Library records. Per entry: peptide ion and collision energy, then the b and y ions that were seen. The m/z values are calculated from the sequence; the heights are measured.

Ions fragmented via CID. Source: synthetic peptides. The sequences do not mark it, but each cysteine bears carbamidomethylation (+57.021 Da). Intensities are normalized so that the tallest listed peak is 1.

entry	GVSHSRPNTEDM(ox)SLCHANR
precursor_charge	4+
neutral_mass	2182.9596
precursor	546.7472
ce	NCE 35
mass/charge, Int., label
157.10, 0.01, b2
175.12, 0.03, y1
180.60, 0.01, y3^2
191.10, 0.01, b4^2
241.13, 0.01, b7^3
244.13, 0.01, b3
249.13, 0.05, y4^2
279.14, 0.01, b8^3
289.16, 0.04, y2
312.66, 0.03, b6^2
312.83, 0.03, b9^3
329.15, 0.07, y5^2
335.48, 0.01, y8^3
355.84, 0.01, b10^3
360.20, 0.10, y3
361.19, 0.02, b7^2
373.83, 0.01, y9^3
381.19, 0.05, b4
385.69, 0.03, y6^2
394.18, 0.02, b11^3
416.84, 0.01, y10^3
418.21, 0.02, b8^2
429.21, 0.03, y7^2
443.19, 0.04, b12^3
450.52, 0.02, y11^3
468.22, 0.09, b5
468.74, 0.09, b9^2
472.21, 0.03, b13^3
497.26, 0.26, y4
502.72, 0.15, y8^2
520.89, 0.10, y13^3
560.24, 0.05, y9^2
572.92, 0.08, y14^3
590.77, 0.21, b11^2
601.93, 0.54, y15^3
608.93, 0.05, b16^3
624.32, 0.05, b6
624.76, 0.05, y10^2
632.61, 0.05, b17^3
647.62, 0.42, y16^3
657.29, 0.26, y5
664.29, 0.17, b12^2
670.62, 0.27, b18^3
675.28, 0.02, y11^2
676.63, 1.00, y17^3
707.80, 0.26, b13^2
721.37, 0.01, b7
732.30, 0.03, y12^2
764.35, 0.07, b14^2
770.37, 0.03, y6
780.83, 0.07, y13^2
835.42, 0.02, b8
844.36, 0.02, b15^2
857.40, 0.01, y7
858.88, 0.01, y14^2
902.40, 0.03, y15^2
912.89, 0.01, b16^2
948.41, 0.01, b17^2
1004.44, 0.01, y8
1005.43, 0.01, b18^2
1065.51, 0.01, b10
1119.47, 0.01, y9
1180.53, 0.01, b11

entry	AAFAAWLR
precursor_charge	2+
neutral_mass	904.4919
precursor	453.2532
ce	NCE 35
mass/charge, Int., label
143.08, 0.05, b2
175.12, 0.06, y1
273.16, 0.01, y4^2
288.20, 0.09, y2
290.15, 0.16, b3
308.68, 0.01, y5^2
361.19, 0.27, b4
382.22, 1.00, y6^2
417.73, 0.05, y7^2
432.22, 0.37, b5
474.28, 0.44, y3
545.32, 0.51, y4
616.36, 0.33, y5
618.30, 0.09, b6
731.39, 0.13, b7
763.42, 0.40, y6
834.46, 0.01, y7

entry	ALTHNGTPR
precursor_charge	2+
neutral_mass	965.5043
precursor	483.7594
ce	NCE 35
mass/charge, Int., label
175.12, 0.04, y1
185.13, 0.08, b2
212.12, 0.01, b4^2
269.14, 0.01, b5^2
272.17, 0.13, y2
286.18, 0.03, b3
341.17, 0.38, y6^2
373.22, 0.02, y3
391.70, 1.00, y7^2
423.24, 0.14, b4
430.24, 0.20, y4
448.24, 0.14, y8^2
537.28, 0.10, b5
544.28, 0.42, y5
594.30, 0.04, b6
681.34, 0.26, y6
695.35, 0.08, b7
782.39, 0.23, y7
792.40, 0.03, b8

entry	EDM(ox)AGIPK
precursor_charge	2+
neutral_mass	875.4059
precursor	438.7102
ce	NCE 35
mass/charge, Int., label
147.11, 0.02, y1
244.17, 1.00, y2
245.08, 0.14, b2
316.68, 0.02, y6^2
357.25, 0.05, y3
374.19, 0.13, y7^2
392.11, 0.01, b3
414.27, 0.12, y4
463.15, 0.01, b4
485.31, 0.06, y5
520.17, 0.01, b5
632.34, 0.02, y6
633.25, 0.09, b6
730.31, 0.01, b7
747.37, 0.01, y7

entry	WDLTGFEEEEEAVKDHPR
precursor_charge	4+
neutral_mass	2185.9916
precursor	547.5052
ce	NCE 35
mass/charge, Int., label
175.12, 0.04, y1
175.42, 0.04, y4^3
205.12, 0.04, y3^2
218.12, 0.03, y5^3
251.15, 0.01, y6^3
272.17, 0.03, y2
274.82, 0.01, y7^3
302.11, 0.13, b2
326.68, 0.03, y5^2
360.85, 0.02, y9^3
376.21, 0.02, y6^2
409.23, 0.06, y3
411.73, 0.08, y7^2
415.20, 0.06, b3
446.88, 0.09, y11^3
476.25, 0.09, y8^2
516.25, 0.10, b4
524.26, 0.05, y4
538.92, 1.00, y13^3
540.78, 0.12, y9^2
573.27, 0.06, b5
591.61, 0.28, y15^3
605.30, 0.23, y10^2
629.30, 0.40, y16^3
639.28, 0.03, b16^3
652.35, 0.06, y5
667.64, 0.12, y17^3
669.82, 0.75, y11^2
671.63, 0.03, b17^3
720.34, 0.08, b6
734.34, 0.39, y12^2
751.42, 0.02, y6
807.87, 0.02, y13^2
822.46, 0.02, y7
832.38, 0.09, b14^2
836.38, 0.20, y14^2
849.38, 0.04, b7
886.91, 0.12, y15^2
889.89, 0.01, b15^2
943.45, 0.01, y16^2
958.42, 0.01, b16^2
978.42, 0.01, b8
1107.46, 0.01, b9
1209.59, 0.01, y10
1236.51, 0.01, b10
1365.55, 0.01, b11
1535.65, 0.01, b13

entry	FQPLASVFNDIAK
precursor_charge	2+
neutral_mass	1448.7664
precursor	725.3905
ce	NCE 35
mass/charge, Int., label
218.15, 0.01, y2
276.13, 0.20, b2
331.23, 0.01, y3
354.19, 0.01, y6^2
373.19, 0.01, b3
446.26, 0.01, y4
447.24, 0.01, y8^2
486.27, 0.02, b4
539.30, 0.01, y10^2
557.31, 0.09, b5
560.30, 0.02, y5
587.83, 0.83, y11^2
644.34, 0.02, b6
651.86, 0.01, y12^2
707.37, 0.15, y6
743.41, 0.03, b7
806.44, 0.04, y7
890.48, 0.01, b8
893.47, 0.16, y8
964.51, 0.10, y9
1004.52, 0.01, b9
1077.59, 0.02, y10
1119.55, 0.01, b10
1174.65, 1.00, y11
1232.63, 0.02, b11
1302.71, 0.01, y12
1303.67, 0.02, b12

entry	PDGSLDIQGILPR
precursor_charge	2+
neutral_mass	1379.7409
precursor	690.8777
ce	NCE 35
mass/charge, Int., label
213.09, 0.06, b2
270.11, 0.12, b3
272.17, 0.39, y2
342.21, 0.01, y6^2
357.14, 0.09, b4
385.26, 0.96, y3
456.27, 0.01, y8^2
470.22, 0.11, b5
498.34, 0.11, y4
555.36, 1.00, y5
556.33, 0.12, y10^2
584.84, 0.62, y11^2
585.25, 0.62, b6
642.35, 0.02, y12^2
683.42, 0.72, y6
698.34, 0.05, b7
796.50, 0.76, y7
826.39, 0.28, b8
883.42, 0.07, b9
911.53, 0.91, y8
996.50, 0.53, b10
1024.61, 0.35, y9
1109.58, 0.41, b11
1111.65, 0.10, y10
1168.67, 0.37, y11
1206.64, 0.03, b12
1283.70, 0.13, y12

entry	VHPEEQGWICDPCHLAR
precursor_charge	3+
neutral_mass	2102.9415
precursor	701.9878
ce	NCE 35
mass/charge, Int., label
232.12, 0.01, b4^2
237.13, 0.08, b2
246.16, 0.01, y2
334.19, 0.01, b3
359.24, 0.01, y3
377.19, 0.03, y6^2
389.18, 0.01, b7^2
434.71, 0.01, y7^2
463.23, 0.01, b4
482.22, 0.01, b8^2
496.30, 0.01, y4
514.72, 0.01, y8^2
538.76, 0.01, b9^2
571.27, 0.02, y9^2
592.27, 0.01, b5
618.78, 0.01, b10^2
656.33, 0.01, y5
664.31, 0.01, y10^2
676.29, 0.01, b11^2
692.82, 0.11, y11^2
720.33, 0.01, b6
753.38, 0.05, y6
756.85, 0.01, y12^2
777.35, 0.01, b7
804.83, 0.01, b13^2
821.37, 0.01, y13^2
868.41, 0.01, y7
873.36, 0.01, b14^2
885.89, 0.01, y14^2
929.90, 0.01, b15^2
934.41, 1.00, y15^2
963.43, 0.02, b8
965.42, 0.01, b16^2
1028.44, 0.02, y8
1076.52, 0.01, b9
1141.52, 0.01, y9
1236.55, 0.01, b10
1327.60, 0.01, y10
1351.57, 0.01, b11
1384.62, 0.01, y11
1512.68, 0.01, y12